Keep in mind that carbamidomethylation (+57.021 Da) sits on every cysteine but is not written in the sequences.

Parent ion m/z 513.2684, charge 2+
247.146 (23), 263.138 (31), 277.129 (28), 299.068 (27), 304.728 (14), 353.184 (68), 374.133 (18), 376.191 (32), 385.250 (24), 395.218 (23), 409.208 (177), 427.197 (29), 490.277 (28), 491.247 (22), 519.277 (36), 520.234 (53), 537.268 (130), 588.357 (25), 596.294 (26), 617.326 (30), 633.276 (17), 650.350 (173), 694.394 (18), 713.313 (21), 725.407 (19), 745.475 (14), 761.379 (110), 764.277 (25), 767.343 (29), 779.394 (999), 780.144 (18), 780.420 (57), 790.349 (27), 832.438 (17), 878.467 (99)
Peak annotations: 409.208 y(3) +FDK, 537.268 y(4) +Q, 650.350 y(5) +I, 779.394 y(6) +E, 878.467 y(7) +V, 247.146 b(2) +FV, 376.191 b(3) +E, 617.326 b(5) +IQ, 520.234 y(4)-NH3, 761.379 y(6)-H2O
Assignment: FVEIQFDK - 98%
Molecular formula: C49H72N10O14
Calculated mass: 1024.5229 Da
Bond coverage: 5 of 7
Measured neutral mass: 1024.522 Da
Residues the ladder does not order: F6-K8

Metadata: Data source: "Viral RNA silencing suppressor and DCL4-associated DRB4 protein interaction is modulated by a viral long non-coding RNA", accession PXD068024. organism=Nicotiana benthamiana. The proteins were cleaved with trypsin.